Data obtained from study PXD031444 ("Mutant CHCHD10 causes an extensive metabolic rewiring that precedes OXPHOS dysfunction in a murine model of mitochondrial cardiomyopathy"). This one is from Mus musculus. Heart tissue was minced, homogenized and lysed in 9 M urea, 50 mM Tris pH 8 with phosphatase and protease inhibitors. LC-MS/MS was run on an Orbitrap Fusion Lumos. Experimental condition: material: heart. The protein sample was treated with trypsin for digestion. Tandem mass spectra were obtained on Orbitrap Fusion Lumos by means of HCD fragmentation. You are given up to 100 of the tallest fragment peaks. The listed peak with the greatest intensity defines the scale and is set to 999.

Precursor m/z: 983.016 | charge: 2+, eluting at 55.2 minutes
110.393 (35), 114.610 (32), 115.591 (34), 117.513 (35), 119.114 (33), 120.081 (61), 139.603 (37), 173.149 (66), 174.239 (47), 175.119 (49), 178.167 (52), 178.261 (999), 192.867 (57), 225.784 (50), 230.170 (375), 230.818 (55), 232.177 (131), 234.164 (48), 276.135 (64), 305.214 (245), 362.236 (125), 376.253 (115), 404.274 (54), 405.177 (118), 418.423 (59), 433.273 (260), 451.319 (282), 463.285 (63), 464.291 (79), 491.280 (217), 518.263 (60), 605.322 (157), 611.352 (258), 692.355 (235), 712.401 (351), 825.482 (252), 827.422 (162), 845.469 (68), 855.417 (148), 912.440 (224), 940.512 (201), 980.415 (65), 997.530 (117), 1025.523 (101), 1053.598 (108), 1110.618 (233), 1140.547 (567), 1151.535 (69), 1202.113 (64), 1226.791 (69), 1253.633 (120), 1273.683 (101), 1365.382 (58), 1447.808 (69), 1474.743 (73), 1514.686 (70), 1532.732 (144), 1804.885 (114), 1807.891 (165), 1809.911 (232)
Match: [+304.2071]-GENSYGLDITC[+57.0215]K[+304.2071] 99%
PTMs: a TMTpro tag on the N-terminus, carbamidomethylation on C11 and a TMTpro tag on K12
Formula: C72[13C]14H139N17[15N]4O28S
Calculated monoisotopic mass: 1964.0170 Da
Bonds covered: 11 of 11
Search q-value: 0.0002
Observed mass: 1964.017 Da
Order not shown by the fragments: none
Labelled peaks: 1140.547 is b8, 712.401 is y3, 451.319 is y1, 611.352 is y2, 825.482 is y4, 305.214 is cleaved tag, 692.355 is b4, 1110.618 is y7, 912.440 is b6, 491.280 is b2, 940.512 is y5, 827.422 is a5, 605.322 is b3, 855.417 is b5, 362.236 is b1, 1253.633 is b9, 997.530 is a7, 1053.598 is y6, 1025.523 is b7, 1273.683 is y8, 1474.743 is y10, 463.285 is a2